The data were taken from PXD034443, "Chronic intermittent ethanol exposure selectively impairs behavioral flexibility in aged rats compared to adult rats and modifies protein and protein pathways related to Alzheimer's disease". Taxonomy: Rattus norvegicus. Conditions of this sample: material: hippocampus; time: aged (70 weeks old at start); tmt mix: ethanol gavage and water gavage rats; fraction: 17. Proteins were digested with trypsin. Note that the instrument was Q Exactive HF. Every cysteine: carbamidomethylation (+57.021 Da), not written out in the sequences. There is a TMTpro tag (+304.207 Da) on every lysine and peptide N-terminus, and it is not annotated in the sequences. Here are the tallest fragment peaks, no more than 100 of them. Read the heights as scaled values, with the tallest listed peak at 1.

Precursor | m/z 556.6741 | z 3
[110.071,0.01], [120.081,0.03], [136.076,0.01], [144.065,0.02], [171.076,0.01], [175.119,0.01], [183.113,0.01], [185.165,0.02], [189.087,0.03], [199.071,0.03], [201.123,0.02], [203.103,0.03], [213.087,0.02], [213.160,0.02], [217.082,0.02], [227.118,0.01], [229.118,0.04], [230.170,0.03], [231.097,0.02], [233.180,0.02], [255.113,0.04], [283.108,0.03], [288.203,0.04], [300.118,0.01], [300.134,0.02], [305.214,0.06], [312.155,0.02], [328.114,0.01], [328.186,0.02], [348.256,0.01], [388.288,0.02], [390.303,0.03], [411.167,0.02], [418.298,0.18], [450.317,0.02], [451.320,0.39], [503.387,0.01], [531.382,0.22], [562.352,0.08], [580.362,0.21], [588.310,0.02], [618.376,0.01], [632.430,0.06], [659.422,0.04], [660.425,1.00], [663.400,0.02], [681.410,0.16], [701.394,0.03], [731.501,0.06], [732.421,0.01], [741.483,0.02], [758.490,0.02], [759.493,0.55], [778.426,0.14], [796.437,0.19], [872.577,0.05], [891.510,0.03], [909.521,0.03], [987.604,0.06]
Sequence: LLEVLDTEK (prob. 99%)
Modifications: only the fixed ones; Formula: C63[13C]14H132N12[15N]4O23; Share of listed intensity explained: 88%; Backbone bonds with an ion: 8 of 8; Residues the ladder does not order: none
Peaks accounted for:
- 660.425: b3
- 759.493: b4
- 451.320: y1
- 531.382: b2
- 580.362: y2
- 796.437: y4
- 418.298: b1
- 681.410: y3
- 778.426: y4-18
- 562.352: y2-18
- 632.430: a3
- 731.501: a4
- 305.214: intact tag
- 987.604: b6
- 872.577: b5
- 229.118: int(EV)
- 390.303: a1
- 203.103: int(TE-28)
- 189.087: int(DT-28)
- 891.510: y5-18
- 909.521: y5
- 199.071: int(DT-18)
- 217.082: int(DT)
- 201.123: int(EV-28)
- 185.165: int(VL-28)
- 663.400: y3-18
- 741.483: b4-18
- 328.186: int(VLD)
- 231.097: int(TE)
- 213.087: int(TE-18)
- 213.160: int(VL)
- 503.387: a2